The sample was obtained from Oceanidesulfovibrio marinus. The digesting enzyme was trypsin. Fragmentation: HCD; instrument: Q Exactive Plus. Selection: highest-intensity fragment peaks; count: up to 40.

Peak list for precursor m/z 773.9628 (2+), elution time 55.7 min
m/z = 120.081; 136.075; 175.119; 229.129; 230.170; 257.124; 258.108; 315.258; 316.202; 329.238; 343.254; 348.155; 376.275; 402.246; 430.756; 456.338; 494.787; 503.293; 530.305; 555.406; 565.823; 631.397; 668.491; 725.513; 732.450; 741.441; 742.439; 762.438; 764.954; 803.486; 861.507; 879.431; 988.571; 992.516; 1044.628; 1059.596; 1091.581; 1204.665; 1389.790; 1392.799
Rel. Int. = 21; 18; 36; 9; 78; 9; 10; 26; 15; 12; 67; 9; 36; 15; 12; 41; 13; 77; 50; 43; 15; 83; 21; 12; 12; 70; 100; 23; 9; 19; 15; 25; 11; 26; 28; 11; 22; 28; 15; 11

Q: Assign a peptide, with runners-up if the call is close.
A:
  [+229.1629]-LLVLGFGDGSLAR - 99%

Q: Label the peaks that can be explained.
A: immonium F (120.081); y1 (175.119); y2-17 (229.129); cleaved tag (230.170); a1 (315.258); b1 (343.254); b2 (456.338); y5 (503.293); b3 (555.406); b4 (668.491); b5 (725.513); p-18(2+) (764.954); y9 (879.431); y10 (992.516); b8 (1044.628); y11 (1091.581); y12 (1204.665)

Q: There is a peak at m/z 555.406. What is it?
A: The ion observed at m/z 555.406 is b3. It represents the first 3 residues (LLV), charge 1+.

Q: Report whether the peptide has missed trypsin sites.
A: No.

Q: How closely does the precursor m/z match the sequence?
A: The mass error is +1.9 ppm, as the calculated m/z is 773.9614.